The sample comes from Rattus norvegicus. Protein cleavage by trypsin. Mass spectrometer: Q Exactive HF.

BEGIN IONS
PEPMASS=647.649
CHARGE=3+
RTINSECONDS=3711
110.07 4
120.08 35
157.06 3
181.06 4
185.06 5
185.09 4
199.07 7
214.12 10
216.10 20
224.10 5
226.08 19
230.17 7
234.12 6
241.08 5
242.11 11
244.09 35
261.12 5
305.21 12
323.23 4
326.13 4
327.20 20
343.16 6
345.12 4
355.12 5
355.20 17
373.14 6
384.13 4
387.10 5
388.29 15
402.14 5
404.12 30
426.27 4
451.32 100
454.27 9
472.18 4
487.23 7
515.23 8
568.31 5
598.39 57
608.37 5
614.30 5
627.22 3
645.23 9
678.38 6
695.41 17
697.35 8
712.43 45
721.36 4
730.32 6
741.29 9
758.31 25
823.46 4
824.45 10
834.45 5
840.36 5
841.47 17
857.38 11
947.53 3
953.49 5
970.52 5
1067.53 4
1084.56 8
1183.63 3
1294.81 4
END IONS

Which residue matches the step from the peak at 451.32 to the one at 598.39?
Between the peaks lies a gap of 147.07, matching phenylalanine (F), for which the residue mass is 147.07.

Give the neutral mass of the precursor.
1939.925 Da. Working: subtract the proton mass 1.00728 from the m/z, then multiply by 3.

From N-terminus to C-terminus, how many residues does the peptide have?
It has 14 residues.

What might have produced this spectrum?
NEC[Carbamidomethyl]PSGIVNEENFK[TMTpro] - secure

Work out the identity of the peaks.
451.32  y1 +K[TMTpro]
598.39  y2 +F
712.43  y3 +N
841.47  y4 +E
970.52  y5 +E
1084.56  y6 +N
1183.63  y7 +V
244.09  b2 +NE
404.12  b3 +C[Carbamidomethyl]
645.23  b6 +PSG
758.31  b7 +I
857.38  b8 +V
695.41  y3-NH3
823.46  y4-H2O
824.45  y4-NH3
953.49  y5-NH3
1067.53  y6-NH3
226.08  b2-H2O
387.10  b3-NH3
627.22  b6-H2O
741.29  b7-NH3
840.36  b8-NH3
216.10  a2
730.32  a7
185.09  internal-PS
214.12  internal-VN
224.10  internal-PSG-H2O
242.11  internal-PSG
327.20  internal-IVN
343.16  internal-VNE
345.12  internal-C[Carbamidomethyl]PS
355.12  internal-NEE-H2O
355.20  internal-PSGI
373.14  internal-NEE
402.14  internal-C[Carbamidomethyl]PSG
454.27  internal-PSGIV
568.31  internal-PSGIVN
120.08  imm(F)
305.21  intact tag

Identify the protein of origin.
A-type potassium channel modulatory protein KCNIP2 (Kcnip2, Q9JM59), residues 116 to 129; it is shared, with other genes numbering 1.